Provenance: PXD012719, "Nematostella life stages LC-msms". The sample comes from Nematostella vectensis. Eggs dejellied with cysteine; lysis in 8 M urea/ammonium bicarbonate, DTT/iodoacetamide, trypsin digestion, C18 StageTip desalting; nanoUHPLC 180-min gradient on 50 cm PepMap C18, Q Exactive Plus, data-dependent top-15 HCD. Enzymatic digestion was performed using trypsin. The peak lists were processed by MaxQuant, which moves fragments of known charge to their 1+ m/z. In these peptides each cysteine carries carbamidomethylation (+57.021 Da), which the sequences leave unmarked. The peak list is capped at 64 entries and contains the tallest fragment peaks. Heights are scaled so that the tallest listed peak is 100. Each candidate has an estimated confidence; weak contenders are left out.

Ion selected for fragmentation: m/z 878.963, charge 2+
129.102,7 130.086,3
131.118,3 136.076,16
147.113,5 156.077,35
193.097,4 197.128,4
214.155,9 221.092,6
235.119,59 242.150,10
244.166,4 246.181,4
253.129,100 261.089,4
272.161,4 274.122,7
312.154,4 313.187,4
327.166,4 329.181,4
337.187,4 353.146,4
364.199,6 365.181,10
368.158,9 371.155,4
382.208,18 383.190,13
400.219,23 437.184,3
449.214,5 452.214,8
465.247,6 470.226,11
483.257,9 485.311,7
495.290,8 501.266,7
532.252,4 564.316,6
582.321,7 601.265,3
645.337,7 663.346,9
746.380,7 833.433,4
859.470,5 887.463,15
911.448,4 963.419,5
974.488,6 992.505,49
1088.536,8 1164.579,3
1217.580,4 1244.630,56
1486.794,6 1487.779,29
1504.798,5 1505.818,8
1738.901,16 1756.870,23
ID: QLSAIPHVDTITIDPH (confidence 0.99)
Modified residues: none
Molecular formula: C78H125N21O25
Matched intensity: 62%
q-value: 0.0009
Neutral mass: 1755.911 Da
Stretches of unproven order: Q1-L2, P6-V8, D9-I13
Fragment ions:
mz,ion
156.077,y1
214.155,a2
235.119,y2-H2O
242.150,b2
253.129,y2
272.161,int LSA
312.154,b3-NH3
329.181,b3
368.158,y3
382.208,b4-H2O
383.190,b4-NH3
400.219,b4
449.214,int PHVD
495.290,b5-H2O
663.346,int PHVDTI
911.448,y8
992.505,y9-H2O
1244.630,y11
1486.794,b14-H2O
1487.779,b14-NH3
1504.798,b14